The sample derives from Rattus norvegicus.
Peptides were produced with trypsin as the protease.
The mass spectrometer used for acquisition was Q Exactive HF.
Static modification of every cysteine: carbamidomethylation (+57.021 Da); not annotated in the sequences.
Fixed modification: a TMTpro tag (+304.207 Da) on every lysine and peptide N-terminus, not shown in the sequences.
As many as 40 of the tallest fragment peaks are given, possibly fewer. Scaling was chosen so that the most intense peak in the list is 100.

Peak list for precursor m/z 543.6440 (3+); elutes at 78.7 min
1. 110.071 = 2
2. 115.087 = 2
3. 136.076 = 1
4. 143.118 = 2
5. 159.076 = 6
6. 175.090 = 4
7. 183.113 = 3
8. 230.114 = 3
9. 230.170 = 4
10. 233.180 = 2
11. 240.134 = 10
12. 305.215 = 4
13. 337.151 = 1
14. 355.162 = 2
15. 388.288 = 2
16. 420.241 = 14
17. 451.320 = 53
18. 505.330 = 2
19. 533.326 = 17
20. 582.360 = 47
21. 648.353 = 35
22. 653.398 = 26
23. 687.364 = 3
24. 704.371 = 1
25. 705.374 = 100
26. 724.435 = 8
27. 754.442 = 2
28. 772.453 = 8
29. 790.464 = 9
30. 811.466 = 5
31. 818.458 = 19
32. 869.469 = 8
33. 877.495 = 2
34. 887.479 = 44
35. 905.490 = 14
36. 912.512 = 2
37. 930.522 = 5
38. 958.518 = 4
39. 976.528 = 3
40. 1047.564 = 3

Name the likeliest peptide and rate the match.
DIDGLSAAMK
Posterior probability: 0.99

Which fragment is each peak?
b4 (705.374), y1 (451.320), y2 (582.360), b6-H2O (887.479), b3 (648.353), y3 (653.398), b5 (818.458), b2 (533.326), b1 (420.241), b6 (905.490), a5 (790.464), y4 (724.435), int SA (159.076), y5 (811.466), whole tag (305.215), b7-H2O (958.518), b7 (976.528), int SAA (230.114), b4-H2O (687.364), b8 (1047.564), a2 (505.330), a6 (877.495)

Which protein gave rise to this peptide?
Mitochondrial potassium channel (Ccdc51, Q5PPN7), residues 294 to 303.